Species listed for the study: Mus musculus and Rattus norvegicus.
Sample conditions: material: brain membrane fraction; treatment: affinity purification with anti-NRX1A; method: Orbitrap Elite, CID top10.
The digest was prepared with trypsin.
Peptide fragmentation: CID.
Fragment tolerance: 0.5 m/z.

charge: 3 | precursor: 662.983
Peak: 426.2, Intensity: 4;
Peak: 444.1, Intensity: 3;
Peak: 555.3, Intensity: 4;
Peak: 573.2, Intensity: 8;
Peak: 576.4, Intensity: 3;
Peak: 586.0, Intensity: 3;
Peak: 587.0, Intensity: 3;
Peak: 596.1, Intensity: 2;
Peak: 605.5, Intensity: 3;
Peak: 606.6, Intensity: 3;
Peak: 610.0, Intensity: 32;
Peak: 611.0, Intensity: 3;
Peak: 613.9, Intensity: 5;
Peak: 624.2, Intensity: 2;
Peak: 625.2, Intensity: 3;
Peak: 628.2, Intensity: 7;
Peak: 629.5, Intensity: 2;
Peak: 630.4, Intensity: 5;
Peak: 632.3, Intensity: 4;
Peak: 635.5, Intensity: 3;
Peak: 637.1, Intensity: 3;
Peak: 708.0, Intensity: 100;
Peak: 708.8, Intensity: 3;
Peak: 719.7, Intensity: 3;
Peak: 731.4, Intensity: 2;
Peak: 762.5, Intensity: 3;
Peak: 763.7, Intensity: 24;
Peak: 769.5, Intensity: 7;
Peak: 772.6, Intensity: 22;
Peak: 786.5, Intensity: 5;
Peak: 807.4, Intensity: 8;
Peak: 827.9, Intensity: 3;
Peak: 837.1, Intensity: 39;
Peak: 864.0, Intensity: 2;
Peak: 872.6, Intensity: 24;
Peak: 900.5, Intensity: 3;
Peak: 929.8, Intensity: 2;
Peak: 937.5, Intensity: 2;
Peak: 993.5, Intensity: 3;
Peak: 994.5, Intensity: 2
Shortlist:
* GGEAEEPVPKPYSQDLS(fo)R [0.20]
* GGEAEEPVPKPYS(fo)QDLSR [0.15]
* another sequence or form [0.65]
The doubt is over which residue is modified.
Measured neutral mass: 1985.927 Da
What each peak is, assuming the first:
426.2	b5-H2O
444.1	b5
573.2	b6
610.0	y10(2+)
708.0	y12(2+)
763.7	y13-H2O(2+)
772.6	y13(2+)
837.1	y14(2+)
872.6	y15(2+)
993.5	y8